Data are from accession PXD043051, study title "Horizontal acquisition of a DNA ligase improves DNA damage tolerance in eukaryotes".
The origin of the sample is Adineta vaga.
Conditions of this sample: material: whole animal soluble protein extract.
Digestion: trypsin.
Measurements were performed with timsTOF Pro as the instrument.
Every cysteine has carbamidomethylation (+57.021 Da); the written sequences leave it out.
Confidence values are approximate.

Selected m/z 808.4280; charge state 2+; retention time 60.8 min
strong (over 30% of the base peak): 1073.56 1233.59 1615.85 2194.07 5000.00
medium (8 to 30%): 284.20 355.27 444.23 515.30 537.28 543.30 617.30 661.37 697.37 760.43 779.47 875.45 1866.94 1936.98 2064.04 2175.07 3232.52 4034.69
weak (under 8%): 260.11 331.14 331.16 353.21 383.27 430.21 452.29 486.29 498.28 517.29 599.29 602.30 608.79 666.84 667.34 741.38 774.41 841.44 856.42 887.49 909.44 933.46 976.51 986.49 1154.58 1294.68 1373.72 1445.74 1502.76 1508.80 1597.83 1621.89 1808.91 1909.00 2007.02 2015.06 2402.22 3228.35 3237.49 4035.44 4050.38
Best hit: LGLVCPTDVSSQLAR
Assignment confidence: 0.99
Also possible: none
Mods: only the fixed ones
Chemical formula: C68H118N20O23S
Calculated monoisotopic mass: 1614.8399 Da
Cleavages seen: 9 of 14
Residues the ladder does not order: S10-R15
Peak annotations:
b3: 284.20
a4: 355.27
b4: 383.27
internal GLVC: 430.21
a5: 515.30
y10^2+: 537.28
b5: 543.30
y11-NH3^2+: 608.79
y11^2+: 617.30
y6: 661.37
y12^2+: 666.84
y12^2+ 13C: 667.34
y7: 760.43
b8: 856.42
y8: 875.45
y9: 976.51
y10: 1073.56
y11: 1233.59
y13: 1445.74
y14: 1502.76
precursor: 1615.85